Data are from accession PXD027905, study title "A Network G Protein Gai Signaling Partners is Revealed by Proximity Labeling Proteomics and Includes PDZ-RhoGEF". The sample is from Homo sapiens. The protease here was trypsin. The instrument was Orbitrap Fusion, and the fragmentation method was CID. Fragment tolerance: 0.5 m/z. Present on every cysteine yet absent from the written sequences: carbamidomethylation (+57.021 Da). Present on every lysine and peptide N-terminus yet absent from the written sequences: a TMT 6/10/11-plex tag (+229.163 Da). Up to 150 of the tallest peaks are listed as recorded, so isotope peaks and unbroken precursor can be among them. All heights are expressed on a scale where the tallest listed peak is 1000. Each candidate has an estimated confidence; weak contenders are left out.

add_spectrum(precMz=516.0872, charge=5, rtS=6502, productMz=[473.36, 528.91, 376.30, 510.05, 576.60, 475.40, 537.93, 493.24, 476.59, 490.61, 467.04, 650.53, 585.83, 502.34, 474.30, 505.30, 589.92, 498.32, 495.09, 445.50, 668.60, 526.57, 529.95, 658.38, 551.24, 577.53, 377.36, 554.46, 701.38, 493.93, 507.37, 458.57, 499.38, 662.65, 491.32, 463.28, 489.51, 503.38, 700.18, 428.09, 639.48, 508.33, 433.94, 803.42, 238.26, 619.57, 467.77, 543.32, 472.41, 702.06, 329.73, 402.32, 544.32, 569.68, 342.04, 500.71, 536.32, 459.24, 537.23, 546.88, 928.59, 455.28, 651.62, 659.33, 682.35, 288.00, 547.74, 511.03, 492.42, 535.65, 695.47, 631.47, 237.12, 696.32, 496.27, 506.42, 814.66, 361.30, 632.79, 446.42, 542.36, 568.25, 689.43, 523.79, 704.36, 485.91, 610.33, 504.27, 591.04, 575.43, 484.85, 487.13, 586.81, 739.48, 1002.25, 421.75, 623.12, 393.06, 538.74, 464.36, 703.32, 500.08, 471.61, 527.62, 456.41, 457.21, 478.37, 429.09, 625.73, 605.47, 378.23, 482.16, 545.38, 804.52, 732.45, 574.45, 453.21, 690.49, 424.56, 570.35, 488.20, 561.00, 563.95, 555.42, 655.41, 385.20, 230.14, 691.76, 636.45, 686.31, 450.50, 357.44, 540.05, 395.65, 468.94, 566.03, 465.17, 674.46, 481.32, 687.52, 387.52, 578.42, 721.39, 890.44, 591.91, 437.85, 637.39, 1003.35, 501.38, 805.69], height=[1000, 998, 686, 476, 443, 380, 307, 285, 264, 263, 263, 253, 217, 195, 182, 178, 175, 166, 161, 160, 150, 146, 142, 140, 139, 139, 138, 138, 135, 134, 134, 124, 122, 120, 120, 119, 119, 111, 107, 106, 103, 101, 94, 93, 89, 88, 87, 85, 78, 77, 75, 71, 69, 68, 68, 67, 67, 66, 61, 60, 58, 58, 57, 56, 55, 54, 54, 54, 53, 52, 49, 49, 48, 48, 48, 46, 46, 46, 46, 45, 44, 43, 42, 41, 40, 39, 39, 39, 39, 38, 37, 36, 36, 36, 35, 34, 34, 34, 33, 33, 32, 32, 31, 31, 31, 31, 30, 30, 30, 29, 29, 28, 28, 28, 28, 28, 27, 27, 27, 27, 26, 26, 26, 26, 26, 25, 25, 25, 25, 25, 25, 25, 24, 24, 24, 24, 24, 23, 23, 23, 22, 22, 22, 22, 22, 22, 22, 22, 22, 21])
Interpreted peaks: 376.30 y1 +K, 475.40 y2 +V, 238.26 y2++, 574.45 y3 +V, 721.39 y4 +F, 554.46 y8++, 589.92 y9++ +A, 639.48 y10++ +V, 650.53 b9++, 700.18 b10++ +V, 510.05 b12+++ +AG, 619.57 b15+++ +TPM, 668.60 b16+++ +F, 377.36 y1 M+1
ID: RGHVFEESQVAGTPMFVVK
Reliability: fairly high, 90%
Also possible: none found
Modified residues: only the fixed ones
Chemical formula: C111[13C]8H188N28[15N]2O31S
Calculated mass: 2575.3987 Da
Mass error: +0.4 ppm
Share of listed intensity explained: 20%
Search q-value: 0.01
Organism: Homo sapiens
Observed mass: 2575.400 Da
Order not shown by the fragments: R1-Q9, T13-M15